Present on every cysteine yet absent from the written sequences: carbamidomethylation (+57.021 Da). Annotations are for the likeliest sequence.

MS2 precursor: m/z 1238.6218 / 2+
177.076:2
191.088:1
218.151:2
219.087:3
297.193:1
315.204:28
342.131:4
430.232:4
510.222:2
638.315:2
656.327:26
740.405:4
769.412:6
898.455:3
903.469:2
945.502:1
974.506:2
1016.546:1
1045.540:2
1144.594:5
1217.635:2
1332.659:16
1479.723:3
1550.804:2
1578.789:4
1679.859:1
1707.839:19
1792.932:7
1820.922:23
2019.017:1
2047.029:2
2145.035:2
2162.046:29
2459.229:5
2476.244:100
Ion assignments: 218.15: y2+ +AK | 315.20: y3+ +P | 430.23: y4+ +D | 656.33: y6+ +PE | 769.41: y7+ +L | 898.46: y8+ +E | 1144.59: y10+ +FV | 740.41: b8+ | 903.47: b9+ +Y | 974.51: b10+ +A | 1045.54: b11+ +A | 1217.64: b13+ +TA | 1332.66: b14+ +D | 1479.72: b15+ +F | 1578.79: b16+ +V | 1707.84: b17+ +E | 1820.92: b18+ +L | 2047.03: b20+ +PE | 2162.05: b21+ +D | 297.19: y3-H2O+ | 638.32: y6-H2O+ | 2145.04: b21-NH3+ | 1550.80: a16+ | 1792.93: a18+ | 2019.02: a20+ | 2476.24: precursor+ | 342.13: internal-PED | 510.22: internal-PEDPA
Peptide call: RAGIAAAEYAATADFVELPEDPAK
ID confidence: 0.99
PTMs: none
Molecular formula: C110H170N28O37
Calculated monoisotopic mass: 2475.2282 Da
Error: +0.4 ppm
Cleavages seen: 13 of 23
Source protein: Succinate dehydrogenase flavoprotein subunit (sdhA2, A0ABY3Z053)
Residues: 409-432
Measured neutral mass: 2475.229 Da
Stretches of unproven order: R1-E8, T12-A13, P19-E20, A23-K24

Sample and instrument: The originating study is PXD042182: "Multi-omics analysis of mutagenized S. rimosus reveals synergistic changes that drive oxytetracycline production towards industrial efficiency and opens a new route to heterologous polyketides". The specimen is from Streptomyces rimosus subsp. rimosus. Recorded for this sample: material: cells. Digestion enzyme: trypsin. Instrument | Q Exactive HF. Processing: isotope clusters collapsed and converted to charge 1; other peaks left as measured.